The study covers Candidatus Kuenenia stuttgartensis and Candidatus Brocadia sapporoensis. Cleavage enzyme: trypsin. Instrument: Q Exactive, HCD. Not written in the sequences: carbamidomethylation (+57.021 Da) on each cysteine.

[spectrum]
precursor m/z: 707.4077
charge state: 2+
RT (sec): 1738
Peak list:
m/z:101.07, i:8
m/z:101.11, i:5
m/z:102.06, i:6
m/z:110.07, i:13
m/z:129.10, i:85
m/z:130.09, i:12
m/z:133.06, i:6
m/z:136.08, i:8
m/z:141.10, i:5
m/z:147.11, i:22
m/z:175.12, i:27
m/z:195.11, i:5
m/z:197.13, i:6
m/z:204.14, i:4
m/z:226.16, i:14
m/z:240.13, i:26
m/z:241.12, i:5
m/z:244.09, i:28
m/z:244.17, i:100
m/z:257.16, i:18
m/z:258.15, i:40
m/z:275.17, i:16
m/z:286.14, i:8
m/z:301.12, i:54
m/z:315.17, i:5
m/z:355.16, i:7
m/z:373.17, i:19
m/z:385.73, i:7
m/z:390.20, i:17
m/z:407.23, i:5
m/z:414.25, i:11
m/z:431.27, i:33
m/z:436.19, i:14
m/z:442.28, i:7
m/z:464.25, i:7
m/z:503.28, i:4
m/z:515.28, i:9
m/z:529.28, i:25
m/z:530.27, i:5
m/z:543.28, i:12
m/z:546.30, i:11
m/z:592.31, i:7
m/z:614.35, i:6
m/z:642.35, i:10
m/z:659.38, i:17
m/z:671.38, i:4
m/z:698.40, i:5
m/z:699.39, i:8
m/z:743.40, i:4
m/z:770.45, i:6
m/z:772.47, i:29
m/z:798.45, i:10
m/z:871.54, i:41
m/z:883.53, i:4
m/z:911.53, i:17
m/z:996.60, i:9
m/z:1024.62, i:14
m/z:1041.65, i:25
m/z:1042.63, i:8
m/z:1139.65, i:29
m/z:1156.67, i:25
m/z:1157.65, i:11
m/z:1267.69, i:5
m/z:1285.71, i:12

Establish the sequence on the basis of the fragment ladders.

Neutral precursor mass: 1412.801 Da, from m/z 707.4077 at charge 2+.

y ladder, read from the C-terminal end, beginning with water plus a proton (19.018):
y1 175.12: +156.10 = R
y3 431.27: +256.15 = tentatively K + Q, order unknown
y4 546.30: +115.03 = D
y5 659.38: +113.08 = L/I
y6 772.47: +113.09 = L/I
y7 871.54: +99.07 = V
y9 1041.65: +170.11 = tentatively A + V, or G + L/I, order unknown
y10 1156.67: +115.02 = D
y11 1285.71: +129.04 = E
MH+ exceeds the last y ion by 128.10, corresponding to K

The b series is read from the N-terminus and starts from a proton (1.007):
b2 258.15: +257.14 = tentatively E + K, or R + T, order unknown
b3 373.17: +115.02 = D
b5 543.28: +170.11 = tentatively A + V, or G + L/I, order unknown
b6 642.35: +99.07 = V

What the steps support is KED<gap 170.11>VLLD<gap 256.15>R; they leave the rest open. Mass does not tell L from I, so L stands for either.

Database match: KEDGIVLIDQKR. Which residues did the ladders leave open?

Gap 170.11 -> GI (170.106)
Gap 256.15 -> QK (256.154)
Total: 1412.799 Da calculated, 1412.801 Da from the precursor.

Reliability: 0.99
Fragment matches:
101.07 imm Q
101.11 a1
102.06 imm E
175.12 y1
240.13 b2-H2O
241.12 b2-NH3
244.09 DQ internal
257.16 QK internal
258.15 b2
286.14 DGI internal
355.16 b3-H2O
373.17 b3
414.25 y3-NH3
431.27 y3
515.28 a5
529.28 y4-NH3
543.28 b5
546.30 y4
614.35 a6
642.35 b6
659.38 y5
698.40 parent-H2O++
772.47 y6
871.54 y7
1024.62 y9-NH3
1041.65 y9
1139.65 y10-NH3
1156.67 y10
1267.69 y11-H2O
1285.71 y11